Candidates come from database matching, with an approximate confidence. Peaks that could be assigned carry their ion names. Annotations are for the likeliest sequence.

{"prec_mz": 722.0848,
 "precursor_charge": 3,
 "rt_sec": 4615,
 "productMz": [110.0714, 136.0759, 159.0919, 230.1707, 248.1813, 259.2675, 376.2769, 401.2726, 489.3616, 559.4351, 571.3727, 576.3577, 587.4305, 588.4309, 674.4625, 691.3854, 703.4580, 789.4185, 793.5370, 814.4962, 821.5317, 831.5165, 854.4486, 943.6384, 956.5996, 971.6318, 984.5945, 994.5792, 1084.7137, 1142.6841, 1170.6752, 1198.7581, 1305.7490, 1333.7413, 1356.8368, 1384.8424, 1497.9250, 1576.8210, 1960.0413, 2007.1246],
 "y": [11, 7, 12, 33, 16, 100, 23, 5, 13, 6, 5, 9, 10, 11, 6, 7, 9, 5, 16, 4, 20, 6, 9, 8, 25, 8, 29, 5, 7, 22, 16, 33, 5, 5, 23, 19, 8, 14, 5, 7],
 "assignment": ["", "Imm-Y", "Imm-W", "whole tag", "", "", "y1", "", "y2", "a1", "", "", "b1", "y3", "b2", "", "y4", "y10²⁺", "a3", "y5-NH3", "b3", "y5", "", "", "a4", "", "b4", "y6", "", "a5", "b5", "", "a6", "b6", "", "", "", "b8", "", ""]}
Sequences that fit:
  (+229.16)-K(+229.16)SFYWYQDVIK(+229.16), 99%
Modifications: a TMT 6/10/11-plex tag on the N-terminus, a TMT 6/10/11-plex tag on K1 and a TMT 6/10/11-plex tag on K11 | Molecular formula: C97[13C]12H161N18[15N]3O24 | Theoretical neutral mass: 2163.2337 Da | Precursor mass error: -0.5 ppm | Matched intensity: 52% | Bonds covered: 10 of 10 | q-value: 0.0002 | Protein: Aryl-phospho-beta-D-glucosidase BglC (bglC, P42403) | Taxon: Bacillus subtilis | Neutral mass: 2163.233 Da | Stretches of unproven order: none

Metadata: organism=Bacillus subtilis PY79. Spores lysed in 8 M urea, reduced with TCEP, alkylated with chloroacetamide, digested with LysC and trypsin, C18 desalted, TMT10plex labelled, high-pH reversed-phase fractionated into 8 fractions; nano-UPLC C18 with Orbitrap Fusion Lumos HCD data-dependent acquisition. Conditions of this sample: strain: PY79; material: mature spores; extract: high pH reversed-phase peptide fraction; fraction: 7. Protease used: trypsin.